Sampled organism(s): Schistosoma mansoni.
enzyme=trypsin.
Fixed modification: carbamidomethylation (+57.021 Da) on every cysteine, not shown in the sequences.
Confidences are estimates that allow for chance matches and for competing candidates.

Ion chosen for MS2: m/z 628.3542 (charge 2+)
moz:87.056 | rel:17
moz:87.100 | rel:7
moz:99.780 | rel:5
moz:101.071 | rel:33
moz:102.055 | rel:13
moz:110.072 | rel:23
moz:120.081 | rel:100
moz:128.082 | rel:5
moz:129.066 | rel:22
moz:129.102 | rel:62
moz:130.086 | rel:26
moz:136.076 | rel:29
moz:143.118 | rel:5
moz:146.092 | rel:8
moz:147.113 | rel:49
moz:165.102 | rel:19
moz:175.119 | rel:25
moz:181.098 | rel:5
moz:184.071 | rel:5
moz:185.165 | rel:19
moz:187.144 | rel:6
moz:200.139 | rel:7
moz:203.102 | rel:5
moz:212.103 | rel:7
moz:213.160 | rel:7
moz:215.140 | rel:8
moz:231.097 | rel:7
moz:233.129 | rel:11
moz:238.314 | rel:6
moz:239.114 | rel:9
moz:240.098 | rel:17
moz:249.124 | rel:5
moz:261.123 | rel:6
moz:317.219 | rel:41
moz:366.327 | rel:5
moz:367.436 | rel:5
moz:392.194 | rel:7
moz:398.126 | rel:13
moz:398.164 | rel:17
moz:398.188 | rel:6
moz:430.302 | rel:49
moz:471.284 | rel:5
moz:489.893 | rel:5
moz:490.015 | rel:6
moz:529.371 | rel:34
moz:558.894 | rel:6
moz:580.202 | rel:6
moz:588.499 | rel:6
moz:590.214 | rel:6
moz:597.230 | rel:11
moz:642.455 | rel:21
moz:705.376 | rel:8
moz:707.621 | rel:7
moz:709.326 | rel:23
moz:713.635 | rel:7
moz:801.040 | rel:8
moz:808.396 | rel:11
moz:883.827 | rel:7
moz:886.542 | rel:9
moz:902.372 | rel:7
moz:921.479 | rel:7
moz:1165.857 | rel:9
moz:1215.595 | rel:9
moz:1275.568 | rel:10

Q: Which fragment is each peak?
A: 87.056 -> N immonium | 101.071 -> a1 | 102.055 -> E immonium | 129.102 -> y1-H2O | 130.086 -> y1-NH3 | 147.113 -> y1 | 239.114 -> b2-H2O | 240.098 -> b2-NH3 | 317.219 -> y3 | 430.302 -> y4 | 529.371 -> y5 | 597.230 -> b5-NH3 | 642.455 -> y6 | 709.326 -> b6-H2O | 808.396 -> b7-H2O | 921.479 -> b8-H2O

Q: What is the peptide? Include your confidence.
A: QQNNELVLGLK - 99%

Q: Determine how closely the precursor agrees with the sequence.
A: Since the calculated m/z is 628.3539, the error works out to +0.5 ppm.